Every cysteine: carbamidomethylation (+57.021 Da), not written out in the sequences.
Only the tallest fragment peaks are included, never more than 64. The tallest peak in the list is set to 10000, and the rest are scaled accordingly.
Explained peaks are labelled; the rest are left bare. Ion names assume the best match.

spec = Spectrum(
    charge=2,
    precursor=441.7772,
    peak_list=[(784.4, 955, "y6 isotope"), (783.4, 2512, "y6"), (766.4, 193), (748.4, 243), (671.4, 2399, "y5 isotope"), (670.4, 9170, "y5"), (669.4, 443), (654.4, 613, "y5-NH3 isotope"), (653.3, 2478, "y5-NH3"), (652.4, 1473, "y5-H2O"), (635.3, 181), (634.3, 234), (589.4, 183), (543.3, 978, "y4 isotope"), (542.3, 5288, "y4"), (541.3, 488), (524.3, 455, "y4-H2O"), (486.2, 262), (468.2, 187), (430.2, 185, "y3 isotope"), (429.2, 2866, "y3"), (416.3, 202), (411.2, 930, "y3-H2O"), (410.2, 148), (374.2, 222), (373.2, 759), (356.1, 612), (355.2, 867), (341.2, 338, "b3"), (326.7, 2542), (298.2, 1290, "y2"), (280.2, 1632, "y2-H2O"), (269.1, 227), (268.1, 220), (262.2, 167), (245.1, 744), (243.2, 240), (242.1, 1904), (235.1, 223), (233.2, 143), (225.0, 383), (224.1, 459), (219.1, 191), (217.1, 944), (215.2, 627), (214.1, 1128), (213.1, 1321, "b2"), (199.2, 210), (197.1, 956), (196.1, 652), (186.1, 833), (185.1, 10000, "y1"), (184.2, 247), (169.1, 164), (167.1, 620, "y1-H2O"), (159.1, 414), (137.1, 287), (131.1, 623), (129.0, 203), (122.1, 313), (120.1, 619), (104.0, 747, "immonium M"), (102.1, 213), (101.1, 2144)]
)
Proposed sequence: VLQLMLR(+10) (99%)
Precursor mass error: +0.3 ppm; Explained intensity: 67%; Backbone bonds with an ion: 6 of 6; Source protein: DNA replication licensing factor MCM5 (MCM5, P33992); Position in protein: 711-717; Taxon: Homo sapiens; Measured neutral mass: 881.540 Da

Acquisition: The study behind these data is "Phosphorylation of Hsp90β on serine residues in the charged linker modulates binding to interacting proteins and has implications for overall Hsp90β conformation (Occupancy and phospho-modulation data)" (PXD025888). Species sampled: Homo sapiens. Acquisition was done on Orbitrap Fusion. Fragments were measured at unit resolution, so match them within 0.5 m/z.